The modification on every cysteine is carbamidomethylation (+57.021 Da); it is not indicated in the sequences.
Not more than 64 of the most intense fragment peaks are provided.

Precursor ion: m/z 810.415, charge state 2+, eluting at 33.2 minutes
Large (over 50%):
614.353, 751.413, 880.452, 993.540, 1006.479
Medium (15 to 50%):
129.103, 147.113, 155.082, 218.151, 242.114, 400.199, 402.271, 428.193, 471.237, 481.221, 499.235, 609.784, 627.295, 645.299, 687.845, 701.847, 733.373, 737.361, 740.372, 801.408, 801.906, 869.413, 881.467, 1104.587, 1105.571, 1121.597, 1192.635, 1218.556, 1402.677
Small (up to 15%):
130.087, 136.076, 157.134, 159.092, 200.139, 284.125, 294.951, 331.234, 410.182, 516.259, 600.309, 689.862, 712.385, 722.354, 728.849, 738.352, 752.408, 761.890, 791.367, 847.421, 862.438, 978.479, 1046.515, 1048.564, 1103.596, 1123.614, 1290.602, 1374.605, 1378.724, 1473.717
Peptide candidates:
1) PGSWAQLEHPDALAK, 0.99
Mods: none
Formula: C73H110N20O22
Matched intensity: 89%
Protein match: Integrin beta-1-binding protein 2 (ITGB1BP2, Q9UKP3)
Residues: 297-311
Taxon: Homo sapiens
Observed mass: 1618.815 Da
Peaks accounted for: 129.10 y1-H2O | 130.09 y1-NH3 | 147.11 y1 | 155.08 b2 | 159.09 immonium W | 200.14 y2-H2O | 218.15 y2 | 242.11 b3 | 284.13 internal-PDA | 331.23 y3 | 400.20 a4 | 402.27 y4 | 410.18 b4-H2O | 428.19 b4 | 471.24 a5 | 481.22 b5-H2O | 499.24 b5 | 609.78 b11(2+) | 614.35 y6 | 627.30 b6 | 645.30 b12(2+) | 689.86 y12(2+) | 701.85 b13(2+) | 722.35 b7-H2O | 728.85 b14-NH3(2+) | 733.37 y13(2+) | 737.36 b14(2+) | 740.37 b7 | 751.41 y7 | 761.89 y14(2+) | 801.41 prec-H2O(2+) | 801.91 prec-NH3(2+) | 862.44 y8-H2O | 869.41 b8 | 880.45 y8 | 978.48 a9 | 993.54 y9 | 1006.48 b9 | 1103.60 y10-H2O | 1104.59 y10-NH3 | 1121.60 y10 | 1192.64 y11 | 1218.56 b11 | 1378.72 y12 | 1402.68 b13 | 1473.72 b14

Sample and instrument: The sample is from Homo sapiens. Fragment ions were generated by HCD.